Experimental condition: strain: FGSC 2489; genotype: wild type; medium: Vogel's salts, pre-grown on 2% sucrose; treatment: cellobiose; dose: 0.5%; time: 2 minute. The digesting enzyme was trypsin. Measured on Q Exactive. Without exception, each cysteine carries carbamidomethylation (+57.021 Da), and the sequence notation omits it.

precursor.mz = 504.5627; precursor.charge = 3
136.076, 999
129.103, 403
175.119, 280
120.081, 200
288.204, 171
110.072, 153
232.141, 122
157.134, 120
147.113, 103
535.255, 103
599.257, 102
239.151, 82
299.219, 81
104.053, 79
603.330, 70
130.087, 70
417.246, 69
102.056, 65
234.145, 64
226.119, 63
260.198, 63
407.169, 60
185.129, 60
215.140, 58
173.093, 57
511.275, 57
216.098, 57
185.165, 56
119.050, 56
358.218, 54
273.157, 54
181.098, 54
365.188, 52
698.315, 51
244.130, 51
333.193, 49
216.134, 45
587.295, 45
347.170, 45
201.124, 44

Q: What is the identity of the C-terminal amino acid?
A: That is lysine (K).

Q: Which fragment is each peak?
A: y1 +K at 147.11, y2 +S at 234.15, y3 +M at 365.19, y5 +SM[Oxidation] at 599.26, b2 +KS at 216.13, b3^2+ +E at 173.09, b5 +LE at 587.30, y1-18 at 129.10, y1-17 at 130.09, y3-18 at 347.17, y5-64 at 535.26, y6-64 at 698.32, imm E at 102.06, imm M at 104.05, imm Y at 136.08

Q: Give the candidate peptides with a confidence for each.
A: KSELEYYSM[Oxidation]MSK (prob. 0.85); or KSELEYYSMM[Oxidation]SK (prob. 0.10)
The peaks do not settle the modification site.

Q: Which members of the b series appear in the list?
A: b2, b3 and b5.

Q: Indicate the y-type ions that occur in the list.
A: y1, y2, y3 and y5.